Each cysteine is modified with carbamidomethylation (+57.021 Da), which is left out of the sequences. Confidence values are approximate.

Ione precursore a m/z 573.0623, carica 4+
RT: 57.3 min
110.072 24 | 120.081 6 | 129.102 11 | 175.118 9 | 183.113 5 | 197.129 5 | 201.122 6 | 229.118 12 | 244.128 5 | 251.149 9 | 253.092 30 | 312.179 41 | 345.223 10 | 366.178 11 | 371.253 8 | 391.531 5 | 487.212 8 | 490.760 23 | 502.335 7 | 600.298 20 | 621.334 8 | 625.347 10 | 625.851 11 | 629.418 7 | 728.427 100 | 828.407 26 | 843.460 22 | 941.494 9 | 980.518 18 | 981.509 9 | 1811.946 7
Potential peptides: {"KDQDILDLVGVLHDPETLLR": "99%"}
Molecular formula: C101H169N27O33
Theoretical neutral mass: 2288.2376 Da
Mass error: -7.6 ppm
Cleavages seen: 11 of 19
Source protein: Porphobilinogen deaminase (HMBS, P08397)
Residues: 227-246
Species: Homo sapiens
Precursor neutral mass: 2288.220 Da
Ion assignments:
* 110.072 = H immonium
* 175.118 = y1
* 201.122 = int(DI-CO)
* 229.118 = int(DI)
* 244.128 = b2
* 251.149 = int(LH)
* 253.092 = int(HD)
* 366.178 = int(LHD)
* 487.212 = b4
* 490.760 = y8^2+
* 502.335 = y4
* 600.298 = b5
* 625.347 = y11^2+
* 625.851 = y11^2+ isotope
* 728.427 = y6
* 828.407 = b7
* 843.460 = y7
* 941.494 = b8
* 980.518 = y8

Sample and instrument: The sample was prepared from Homo sapiens. Fragmentation method: HCD.